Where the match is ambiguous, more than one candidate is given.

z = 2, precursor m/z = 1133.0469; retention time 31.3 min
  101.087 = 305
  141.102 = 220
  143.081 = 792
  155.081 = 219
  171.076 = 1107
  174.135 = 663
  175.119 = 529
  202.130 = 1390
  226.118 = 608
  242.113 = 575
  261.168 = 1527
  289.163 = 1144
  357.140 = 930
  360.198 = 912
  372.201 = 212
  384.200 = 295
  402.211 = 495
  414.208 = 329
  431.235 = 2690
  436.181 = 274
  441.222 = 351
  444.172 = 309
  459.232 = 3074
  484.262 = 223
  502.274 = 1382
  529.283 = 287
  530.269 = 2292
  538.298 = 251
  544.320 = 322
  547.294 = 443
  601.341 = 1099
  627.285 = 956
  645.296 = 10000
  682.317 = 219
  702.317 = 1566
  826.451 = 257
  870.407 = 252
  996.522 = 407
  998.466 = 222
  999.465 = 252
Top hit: (+144.10)-GSP(+15.99)GADGPAGAP(+15.99)GTP(+15.99)GPQGIAGQR [0.75]
Measured neutral mass: 2264.079 Da
Peak annotations:
* 645.296 = b6
* 459.232 = b4
* 431.235 = y4
* 530.269 = b5
* 702.317 = b7
* 261.168 = a2
* 202.130 = b1
* 502.274 = a5
* 289.163 = b2
* 171.076 = P(+15.99)G internal
* 601.341 = y6
* 627.285 = b6-H2O
* 357.140 = P(+15.99)GAD internal
* 360.198 = y3
* 143.081 = P(+15.99)G-CO internal
* 174.135 = a1
* 226.118 = PQ internal
* 242.113 = P(+15.99)GA internal
* 175.119 = y1
* 402.211 = b3
* 996.522 = y10
* 441.222 = b4-H2O
* 414.208 = y4-NH3
* 544.320 = y5
* 384.200 = b3-H2O
* 826.451 = y8
* 870.407 = b9
* 999.465 = b11 13C
* 998.466 = b11
* 155.081 = GP internal

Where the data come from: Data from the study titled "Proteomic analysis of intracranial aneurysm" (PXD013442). Sample origin: Homo sapiens. The digesting enzyme was trypsin. For these measurements the instrument was LTQ Orbitrap and fragmentation was done by HCD.